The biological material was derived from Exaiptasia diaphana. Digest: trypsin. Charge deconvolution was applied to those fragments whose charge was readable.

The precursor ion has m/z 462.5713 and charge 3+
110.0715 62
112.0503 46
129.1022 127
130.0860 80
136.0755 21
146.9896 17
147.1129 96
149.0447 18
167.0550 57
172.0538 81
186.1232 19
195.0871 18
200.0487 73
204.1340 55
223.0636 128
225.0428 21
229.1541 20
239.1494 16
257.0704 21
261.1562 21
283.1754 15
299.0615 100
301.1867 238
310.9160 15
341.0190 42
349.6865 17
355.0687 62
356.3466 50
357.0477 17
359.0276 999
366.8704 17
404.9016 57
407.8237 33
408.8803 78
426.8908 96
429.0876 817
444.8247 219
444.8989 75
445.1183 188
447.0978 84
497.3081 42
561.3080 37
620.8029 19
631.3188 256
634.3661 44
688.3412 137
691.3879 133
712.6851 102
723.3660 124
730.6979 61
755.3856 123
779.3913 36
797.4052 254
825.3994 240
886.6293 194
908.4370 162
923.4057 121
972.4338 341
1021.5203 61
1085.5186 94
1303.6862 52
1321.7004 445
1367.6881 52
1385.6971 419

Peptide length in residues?
A total of 12 residues.

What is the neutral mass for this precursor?
1384.692 Da; that is (m/z − 1.00728) times 3.

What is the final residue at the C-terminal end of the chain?
Lysine (K).

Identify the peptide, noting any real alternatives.
VRYPDGHM(ox)IPGK 99%

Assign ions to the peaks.
110.0715 [Imm-H], 129.1022 [y(1)-18], 130.0860 [y(1)-17], 136.0755 [Imm-Y], 147.1129 [y(1)], 186.1232 [y(2)-18], 204.1340 [y(2)], 239.1494 [b(2)-17], 283.1754 [y(3)-18], 301.1867 [y(3)], 349.6865 [y(6)^2+], 497.3081 [y(5)-64], 561.3080 [y(5)], 631.3188 [b(5)], 634.3661 [y(6)-64], 688.3412 [b(6)], 691.3879 [y(7)-64], 755.3856 [y(7)], 797.4052 [a(7)], 825.3994 [b(7)], 908.4370 [b(8)-64], 972.4338 [b(8)], 1021.5203 [b(9)-64], 1085.5186 [b(9)], 1385.6971 [precursor]

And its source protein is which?
Uncharacterized protein (A0A913Y0X3), residues 137 to 148.

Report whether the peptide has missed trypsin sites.
1 missed, following R2.

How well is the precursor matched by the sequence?
We calculate m/z 462.5713, so the error is -0.1 ppm.